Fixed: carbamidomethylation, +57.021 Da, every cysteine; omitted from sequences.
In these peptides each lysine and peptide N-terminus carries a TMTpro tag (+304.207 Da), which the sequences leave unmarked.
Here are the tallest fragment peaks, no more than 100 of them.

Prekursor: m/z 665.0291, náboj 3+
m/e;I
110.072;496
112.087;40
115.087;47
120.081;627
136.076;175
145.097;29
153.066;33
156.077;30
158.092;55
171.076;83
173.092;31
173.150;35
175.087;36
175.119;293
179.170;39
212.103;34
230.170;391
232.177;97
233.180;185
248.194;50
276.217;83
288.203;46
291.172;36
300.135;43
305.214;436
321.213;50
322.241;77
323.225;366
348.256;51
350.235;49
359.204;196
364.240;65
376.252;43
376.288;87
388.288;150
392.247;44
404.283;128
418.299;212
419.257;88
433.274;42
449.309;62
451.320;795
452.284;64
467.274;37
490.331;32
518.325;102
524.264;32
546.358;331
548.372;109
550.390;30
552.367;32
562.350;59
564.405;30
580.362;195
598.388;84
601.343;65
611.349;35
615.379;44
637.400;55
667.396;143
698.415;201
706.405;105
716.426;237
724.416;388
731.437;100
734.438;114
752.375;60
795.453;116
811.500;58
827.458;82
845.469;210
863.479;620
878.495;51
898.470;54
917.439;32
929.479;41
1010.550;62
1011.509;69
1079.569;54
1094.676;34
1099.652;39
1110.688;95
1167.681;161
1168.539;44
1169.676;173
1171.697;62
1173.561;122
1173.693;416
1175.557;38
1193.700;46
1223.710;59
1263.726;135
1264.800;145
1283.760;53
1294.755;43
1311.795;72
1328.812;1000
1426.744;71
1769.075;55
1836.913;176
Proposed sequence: LQSTEFSTAGSEK
Certainty: very high, 99%
Not ruled out: none in contention
Modified residues: only the fixed ones; Elemental formula: C74[13C]14H143N17[15N]4O30; Monoisotopic mass: 1992.0661 Da; Error: -0.3 ppm; Explained intensity: 37%; Neutral mass: 1992.065 Da; Order not shown by the fragments: S3-T4, S7-T8
Explained peaks:
120.081	imm(F)
305.214	tag ion
418.299	b1
451.320	y1
546.358	b2
562.350	y2-H2O
580.362	y2
615.379	b3-H2O
667.396	y3
706.405	y4-H2O
716.426	b4-H2O
724.416	y4
734.438	b4
795.453	y5
845.469	b5-H2O
863.479	b5
878.495	y6-H2O
1010.550	b6
1079.569	b7-H2O

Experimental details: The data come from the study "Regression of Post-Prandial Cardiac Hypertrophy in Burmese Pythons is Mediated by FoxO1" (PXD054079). The sample originates from Python bivittatus. Recorded for this sample: material: heart ventricle tissue; mixed: pooled feeding timepoints (TMT multiplex). The digest was prepared with trypsin. The experiment used Q Exactive HF-X as its mass spectrometer. Note that fragments of known charge are reported as if singly charged.